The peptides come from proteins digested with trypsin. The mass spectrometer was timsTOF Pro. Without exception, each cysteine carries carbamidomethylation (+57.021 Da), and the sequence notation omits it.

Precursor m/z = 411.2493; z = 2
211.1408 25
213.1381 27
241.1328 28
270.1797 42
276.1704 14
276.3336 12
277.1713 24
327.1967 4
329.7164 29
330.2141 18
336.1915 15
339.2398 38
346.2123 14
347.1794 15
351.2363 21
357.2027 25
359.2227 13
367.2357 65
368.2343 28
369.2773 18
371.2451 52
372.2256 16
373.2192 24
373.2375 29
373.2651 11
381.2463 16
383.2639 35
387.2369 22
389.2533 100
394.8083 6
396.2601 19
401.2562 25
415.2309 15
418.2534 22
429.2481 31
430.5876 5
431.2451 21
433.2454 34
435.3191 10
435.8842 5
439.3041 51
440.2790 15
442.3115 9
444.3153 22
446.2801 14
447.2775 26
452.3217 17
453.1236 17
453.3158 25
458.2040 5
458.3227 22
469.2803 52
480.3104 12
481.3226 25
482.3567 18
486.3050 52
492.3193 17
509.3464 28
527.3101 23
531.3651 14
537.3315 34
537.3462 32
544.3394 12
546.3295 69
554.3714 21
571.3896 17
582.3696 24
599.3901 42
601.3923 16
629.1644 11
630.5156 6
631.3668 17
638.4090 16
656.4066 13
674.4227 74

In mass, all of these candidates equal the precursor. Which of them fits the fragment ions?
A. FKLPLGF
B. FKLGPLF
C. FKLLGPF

Result: A, FKLPLGF. Matched b and y ion counts: 9 for A, 7 for B and 6 for C.

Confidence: secure
Peak annotations:
ion	m/z
y3	336.1915
y4	433.2454
y5	546.3295
y6	674.4227
b2	276.1704
b3	389.2533
b4	486.3050
b5	599.3901
b6	656.4066
y4-H2O	415.2309
b3-H2O	371.2451
b3-NH3	372.2256
b4-NH3	469.2803
b5-NH3	582.3696
b6-H2O	638.4090
KLP internal	339.2398
LPLG internal	381.2463
KLPL internal	452.3217